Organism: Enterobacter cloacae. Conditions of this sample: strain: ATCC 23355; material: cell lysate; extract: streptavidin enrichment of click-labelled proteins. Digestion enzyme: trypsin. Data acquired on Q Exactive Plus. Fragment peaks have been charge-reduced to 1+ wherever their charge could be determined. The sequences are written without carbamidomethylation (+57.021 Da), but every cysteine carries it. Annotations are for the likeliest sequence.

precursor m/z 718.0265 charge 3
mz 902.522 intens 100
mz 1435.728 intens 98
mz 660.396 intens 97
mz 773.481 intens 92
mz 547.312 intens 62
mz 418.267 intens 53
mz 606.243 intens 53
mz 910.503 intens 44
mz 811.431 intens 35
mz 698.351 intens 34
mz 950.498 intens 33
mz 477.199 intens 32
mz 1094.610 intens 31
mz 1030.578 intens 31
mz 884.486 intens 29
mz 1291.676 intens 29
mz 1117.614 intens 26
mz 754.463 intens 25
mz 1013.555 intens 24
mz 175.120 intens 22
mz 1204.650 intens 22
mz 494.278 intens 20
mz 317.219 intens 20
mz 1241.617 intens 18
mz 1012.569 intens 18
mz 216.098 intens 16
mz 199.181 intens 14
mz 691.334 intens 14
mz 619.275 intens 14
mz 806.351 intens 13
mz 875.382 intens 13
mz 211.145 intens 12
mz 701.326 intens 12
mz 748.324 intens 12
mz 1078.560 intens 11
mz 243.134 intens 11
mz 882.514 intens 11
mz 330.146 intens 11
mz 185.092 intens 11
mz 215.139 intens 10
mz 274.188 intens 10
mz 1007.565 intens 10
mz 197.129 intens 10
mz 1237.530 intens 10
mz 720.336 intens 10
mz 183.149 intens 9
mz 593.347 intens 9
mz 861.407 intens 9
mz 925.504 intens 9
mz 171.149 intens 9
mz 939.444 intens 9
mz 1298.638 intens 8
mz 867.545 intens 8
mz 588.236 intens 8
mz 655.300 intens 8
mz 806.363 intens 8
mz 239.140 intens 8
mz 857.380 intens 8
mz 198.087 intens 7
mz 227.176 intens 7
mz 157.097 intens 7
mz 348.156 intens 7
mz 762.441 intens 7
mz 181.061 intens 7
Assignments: 157.097 int PS-CO, 185.092 int PS, 198.087 int SQ-H2O, 199.181 int LL-CO, 215.139 int EL-CO, 216.098 int SQ, 227.176 int LL, 243.134 int EL, 317.219 y3, 330.146 int PSY-H2O, 348.156 int PSY, 418.267 y4, 477.199 int PSYE, 547.312 y5, 606.243 int PSYEE, 619.275 b6, 660.396 y6, 748.324 b7, 773.481 y7, 861.407 b8, 902.522 y8, 1012.569 y9-H2O, 1013.555 y9-NH3, 1030.578 y9, 1117.614 y10, 1204.650 y11, 1291.676 y12
Suggested sequence: AAPSYEELSSSQELLETGIK - firm, 99%
Molecular formula: C93H150N22O36
Precursor mass error: -0.3 ppm
Intensity explained: 55%
Bonds covered: 12 of 19
Protein match: ATP synthase subunit beta (atpD, A0ABD0BT61)
Location: 113-132